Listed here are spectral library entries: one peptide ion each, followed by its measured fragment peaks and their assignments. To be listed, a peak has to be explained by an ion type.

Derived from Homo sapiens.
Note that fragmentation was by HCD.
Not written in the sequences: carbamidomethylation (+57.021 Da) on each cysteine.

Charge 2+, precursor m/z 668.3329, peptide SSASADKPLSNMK
{104.05, 18} [immonium M]
{129.10, 55} [y1-H2O]
{130.09, 22} [y1-NH3]
{131.08, 8} [int SA-CO]
{147.08, 22} [a2]
{147.11, 36} [y1]
{157.06, 34} [b2-H2O]
{159.08, 16} [int SA]
{175.07, 38} [b2]
{202.08, 5} [int SN]
{228.10, 62} [b3-H2O]
{244.13, 16} [int DK]
{246.11, 23} [b3]
{274.10, 8} [int SAD]
{278.15, 23} [y2]
{305.15, 3} [a4]
{315.13, 18} [b4-H2O]
{315.16, 3} [int ADK]
{333.14, 17} [b4]
{345.14, 13} [int ASAD]
{386.16, 13} [b5-H2O]
{392.20, 12} [y3]
{404.17, 4} [b5]
{479.23, 21} [y4]
{501.19, 9} [b6-H2O]
{502.27, 6} [y9++]
{519.21, 17} [b6]
{520.76, 4} [b11-H2O++]
{543.26, 6} [int PLSNM]
{545.78, 44} [y10++]
{581.30, 37} [y11++]
{592.31, 6} [y5]
{624.82, 19} [y12++]
{647.30, 5} [b7]
{659.33, 34} [p-H2O++]
{671.35, 10} [y6-H2O]
{672.34, 7} [y6-NH3]
{689.37, 100} [y6]
{799.45, 5} [y7-H2O]
{817.46, 37} [y7]
{857.44, 10} [b9]
{932.49, 38} [y8]
{944.46, 6} [b10]
{986.51, 5} [y9-NH3]
{1003.53, 26} [y9]
{1058.51, 13} [b11]
{1073.53, 5} [y10-NH3]
{1090.56, 25} [y10]
{1161.58, 11} [y11]
Assignment confidence: confident, 99%

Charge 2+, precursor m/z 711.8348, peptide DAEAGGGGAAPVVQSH
{156.08, 29} [y1]
{159.08, 48} [a2]
{187.07, 76} [b2]
{240.13, 17} [int AAP]
{243.11, 36} [y2]
{296.20, 14} [int PVV]
{316.11, 77} [b3]
{353.16, 23} [y3-H2O]
{354.14, 63} [y3-NH3]
{367.23, 24} [int APVV]
{371.17, 42} [y3]
{424.26, 18} [int PVVQ]
{470.24, 42} [y4]
{511.29, 14} [int PVVQS]
{666.36, 100} [y6]
{737.39, 26} [y7]
{865.45, 12} [y9]
{922.47, 10} [y10]
{979.50, 14} [y11]
{1036.52, 27} [y12]
{1107.56, 12} [y13]
Assignment confidence: confident, 99%

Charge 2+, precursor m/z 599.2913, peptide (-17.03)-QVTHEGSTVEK
{102.06, 32} [immonium E]
{110.07, 64} [immonium H]
{129.10, 92} [y1-H2O]
{130.09, 68} [y1-NH3]
{147.11, 100} [y1]
{183.11, 18} [a2]
{211.12, 10} [int TH-CO]
{239.11, 14} [int TH]
{258.15, 93} [y2-H2O]
{267.11, 12} [int HE]
{276.16, 62} [y2]
{312.15, 5} [b3]
{368.16, 8} [int THE]
{375.22, 15} [y3]
{403.18, 9} [b8-H2O++]
{421.22, 50} [a4]
{431.20, 10} [b4-H2O]
{443.72, 75} [y8++]
{449.21, 74} [b4]
{476.27, 4} [y4]
{494.24, 37} [y9++]
{550.26, 20} [a5]
{563.30, 5} [y5]
{578.26, 69} [b5]
{590.29, 27} [p-H2O++]
{620.33, 83} [y6]
{635.28, 44} [b6]
{694.31, 9} [a7]
{704.30, 26} [b7-H2O]
{722.31, 26} [b7]
{731.36, 18} [y7-H2O]
{749.37, 82} [y7]
{795.36, 7} [a8]
{805.35, 99} [b8-H2O]
{823.36, 49} [b8]
{886.43, 33} [y8]
{894.43, 16} [a9]
{904.42, 71} [b9-H2O]
{922.43, 28} [b9]
{1033.45, 11} [b10-H2O]
{1051.47, 53} [b10]
Assignment confidence: confident, 99%

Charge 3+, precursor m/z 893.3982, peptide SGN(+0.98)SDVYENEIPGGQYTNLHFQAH
{226.08, 4} [int EN-H2O]
{227.11, 9} [y2]
{244.09, 11} [int EN]
{293.11, 6} [int YE]
{318.09, 9} [int N(+0.98)SD]
{340.16, 12} [int PGGQ]
{347.12, 3} [b4]
{355.13, 6} [int ENE-H2O]
{357.18, 7} [int NEI]
{373.14, 10} [int ENE]
{407.16, 4} [int YEN]
{444.14, 20} [b5-H2O]
{462.15, 13} [b5]
{484.23, 3} [y4-H2O]
{502.24, 9} [y4]
{533.22, 8} [a6]
{536.20, 16} [int YENE]
{543.21, 13} [b6-H2O]
{561.22, 9} [b6]
{604.27, 6} [int PGGQYT]
{621.29, 6} [y10-NH3++]
{639.30, 17} [y5]
{658.31, 4} [y11++]
{686.83, 4} [y12++]
{706.27, 7} [b7-H2O]
{726.35, 3} [y13-H2O++]
{726.84, 13} [y13-NH3++]
{735.35, 100} [y13++]
{752.38, 7} [y6]
{791.89, 13} [y14++]
{866.43, 8} [y7]
{967.47, 10} [y8]
{1059.49, 10} [y18++]
{1078.41, 3} [b10-H2O]
{1079.39, 4} [b10-NH3]
{1096.41, 10} [b10]
{1130.54, 10} [y9]
{1372.65, 3} [y12]
{1452.66, 6} [y13-NH3]
{1469.70, 71} [y13]
Assignment confidence: confident, 99%